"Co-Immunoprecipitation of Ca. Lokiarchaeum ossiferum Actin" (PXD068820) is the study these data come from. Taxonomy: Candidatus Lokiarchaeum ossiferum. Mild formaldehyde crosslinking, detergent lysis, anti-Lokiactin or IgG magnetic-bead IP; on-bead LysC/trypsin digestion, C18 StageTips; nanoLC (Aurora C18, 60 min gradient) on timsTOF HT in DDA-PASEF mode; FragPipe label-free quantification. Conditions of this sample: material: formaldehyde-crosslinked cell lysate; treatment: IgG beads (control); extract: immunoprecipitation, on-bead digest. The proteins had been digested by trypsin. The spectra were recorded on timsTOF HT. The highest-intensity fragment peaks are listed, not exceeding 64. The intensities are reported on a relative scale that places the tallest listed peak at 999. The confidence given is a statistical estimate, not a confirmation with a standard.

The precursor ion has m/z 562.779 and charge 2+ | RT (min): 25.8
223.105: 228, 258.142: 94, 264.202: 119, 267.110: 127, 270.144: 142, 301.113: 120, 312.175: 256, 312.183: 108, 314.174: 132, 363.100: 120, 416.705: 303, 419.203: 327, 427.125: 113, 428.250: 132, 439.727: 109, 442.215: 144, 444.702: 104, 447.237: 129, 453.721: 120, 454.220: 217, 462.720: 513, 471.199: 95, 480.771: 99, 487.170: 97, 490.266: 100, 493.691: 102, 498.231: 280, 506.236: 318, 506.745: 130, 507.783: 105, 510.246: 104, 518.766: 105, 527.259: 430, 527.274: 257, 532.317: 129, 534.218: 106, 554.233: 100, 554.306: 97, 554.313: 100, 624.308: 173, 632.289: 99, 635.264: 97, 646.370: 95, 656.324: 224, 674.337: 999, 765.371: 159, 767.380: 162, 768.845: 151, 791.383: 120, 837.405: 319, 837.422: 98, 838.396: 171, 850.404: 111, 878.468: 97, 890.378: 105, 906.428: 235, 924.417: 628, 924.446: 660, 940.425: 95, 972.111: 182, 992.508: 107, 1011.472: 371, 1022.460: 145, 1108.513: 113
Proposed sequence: LSSYFNTHR (firm, 99%)
Intensity explained: 40% | Bond coverage: 6 of 8 | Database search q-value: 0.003 | Observed mass: 1123.543 Da | Stretches of unproven order: N6-T7, H8-R9
Ion assignments:
674.337,y5
924.446,y7
462.720,y7^2
1011.472,y8
419.203,y6^2
837.405,y6
506.236,y8^2
527.274,y4
312.175,y2
906.428,y7-H2O
656.324,y5-H2O
270.144,b3-H2O
453.721,y7-H2O^2
510.246,y4-NH3